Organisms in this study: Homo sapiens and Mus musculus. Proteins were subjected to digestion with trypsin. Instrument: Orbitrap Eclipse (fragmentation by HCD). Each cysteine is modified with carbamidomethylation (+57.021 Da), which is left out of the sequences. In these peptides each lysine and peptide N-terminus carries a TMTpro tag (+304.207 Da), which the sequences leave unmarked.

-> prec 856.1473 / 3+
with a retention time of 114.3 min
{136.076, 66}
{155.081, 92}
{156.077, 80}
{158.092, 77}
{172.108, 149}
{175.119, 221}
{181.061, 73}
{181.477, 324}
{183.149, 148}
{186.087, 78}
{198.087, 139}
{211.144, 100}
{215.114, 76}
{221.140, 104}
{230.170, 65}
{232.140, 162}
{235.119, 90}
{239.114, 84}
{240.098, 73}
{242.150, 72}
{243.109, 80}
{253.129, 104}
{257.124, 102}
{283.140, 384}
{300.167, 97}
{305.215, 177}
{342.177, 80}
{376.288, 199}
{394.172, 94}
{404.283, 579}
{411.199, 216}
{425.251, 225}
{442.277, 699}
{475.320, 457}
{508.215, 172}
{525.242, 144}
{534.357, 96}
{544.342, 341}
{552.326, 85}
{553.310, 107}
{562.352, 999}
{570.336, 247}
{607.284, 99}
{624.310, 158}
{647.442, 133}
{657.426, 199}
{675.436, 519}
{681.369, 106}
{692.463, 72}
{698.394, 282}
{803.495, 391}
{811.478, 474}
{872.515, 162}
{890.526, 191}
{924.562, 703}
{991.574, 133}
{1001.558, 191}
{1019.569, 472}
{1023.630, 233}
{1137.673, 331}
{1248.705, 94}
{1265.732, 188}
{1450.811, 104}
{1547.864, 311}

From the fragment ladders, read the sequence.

Charge 3+ and m/z 856.1473 put the neutral mass of the precursor at 2565.420 Da.

y ions in order from the C-terminus, measured from water plus a proton (19.018):
y1 175.119: +156.101 = R
y2 232.140: +57.021 = G
y4 442.277: +210.137 = possibly L/I + P (order not shown)
y5 570.336: +128.059 = Q
y6 698.394: +128.058 = Q
y7 811.478: +113.084 = L/I
y8 924.562: +113.084 = L/I
y9 1023.630: +99.068 = V
y10 1137.673: +114.043 = N
y11 1265.732: +128.059 = Q
y13 1450.811: +185.079 = possibly A + N, or G + Q (order not shown)
y14 1547.864: +97.053 = P
Step from the last y ion to MH+: 1018.56 = an unresolved gap

b series, read from the N-terminus, beginning at a proton (1.007):
b1 404.283: +403.276 = V with the terminal +304.21
b2 475.320: +71.037 = A
b3 562.352: +87.032 = S
b4 675.436: +113.084 = L/I
b5 803.495: +128.059 = Q
b6 890.526: +87.031 = S
b7 1019.569: +129.043 = E

Putting the steps together: VASLQSEP[185.079]QNVLLQQ[210.137]GR. This is not a full sequence. Read L as L or I.

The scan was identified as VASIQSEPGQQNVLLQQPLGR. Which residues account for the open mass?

185.079 Da is GQ, whose residues add up to 185.080.
210.137 Da is PL, whose residues add up to 210.137.
Whole peptide: calculated 2565.420 Da, measured 2565.420.

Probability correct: 99%
Fragment assignments:
  175.119 y1
  232.140 y2
  442.277 y4
  570.336 y5
  698.394 y6
  811.478 y7
  924.562 y8
  1023.630 y9
  1137.673 y10
  1265.732 y11
  1450.811 y13
  1547.864 y14
  404.283 b1
  475.320 b2
  562.352 b3
  675.436 b4
  803.495 b5
  890.526 b6
  1019.569 b7
  158.092 y1-NH3
  215.114 y2-NH3
  425.251 y4-NH3
  553.310 y5-NH3
  681.369 y6-NH3
  1248.705 y11-NH3
  544.342 b3-H2O
  657.426 b4-H2O
  872.515 b6-H2O
  1001.558 b7-H2O
  376.288 a1
  534.357 a3
  647.442 a4
  991.574 a7
  155.081 internal PG
  183.149 internal PL-CO
  186.087 internal GQ
  211.144 internal PL
  242.150 internal IQ
  243.109 internal QN
  257.124 internal QQ
  283.140 internal PGQ
  342.177 internal QNV
  411.199 internal PGQQ
  525.242 internal PGQQN
  624.310 internal PGQQNV
  305.215 whole tag